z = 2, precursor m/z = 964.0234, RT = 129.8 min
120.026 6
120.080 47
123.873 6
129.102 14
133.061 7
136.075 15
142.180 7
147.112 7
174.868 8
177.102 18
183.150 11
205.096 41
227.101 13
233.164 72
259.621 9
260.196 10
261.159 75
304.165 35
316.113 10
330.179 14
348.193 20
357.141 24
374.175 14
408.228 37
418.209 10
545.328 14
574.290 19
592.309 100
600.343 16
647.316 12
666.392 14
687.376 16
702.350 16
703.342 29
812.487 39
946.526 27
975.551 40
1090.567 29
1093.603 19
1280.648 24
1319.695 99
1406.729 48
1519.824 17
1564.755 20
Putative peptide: FIFLSPEFLLQPSNFK - 99%
Calculated monoisotopic mass: 1926.0291 Da
Explained intensity: 58%
Cleavages seen: 9 of 15
Precursor neutral mass: 1926.032 Da
Annotation:
120.026 6 unknown
120.080 47 immonium F
123.873 6 unknown
129.102 14 y1-H2O
133.061 7 unknown
136.075 15 unknown
142.180 7 unknown
147.112 7 y1
174.868 8 unknown
177.102 18 unknown
183.150 11 unknown
205.096 41 unknown
227.101 13 PE internal
233.164 72 a2
259.621 9 unknown
260.196 10 unknown
261.159 75 b2
304.165 35 unknown
316.113 10 unknown
330.179 14 FLS-H2O internal
348.193 20 FLS internal
357.141 24 unknown
374.175 14 unknown
408.228 37 b3
418.209 10 unknown
545.328 14 unknown
574.290 19 unknown
592.309 100 y5
600.343 16 unknown
647.316 12 unknown
666.392 14 unknown
687.376 16 unknown
702.350 16 y6-H2O
703.342 29 y6-NH3
812.487 39 unknown
946.526 27 y8
975.551 40 unknown
1090.567 29 unknown
1093.603 19 y9
1280.648 24 unknown
1319.695 99 y11
1406.729 48 y12
1519.824 17 b13
1564.755 20 unknown

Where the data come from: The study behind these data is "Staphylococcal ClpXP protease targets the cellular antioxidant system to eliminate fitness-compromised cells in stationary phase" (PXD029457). Sample source (organism): Staphylococcus aureus. The proteins had been digested by trypsin. Data acquired on Orbitrap Fusion Lumos.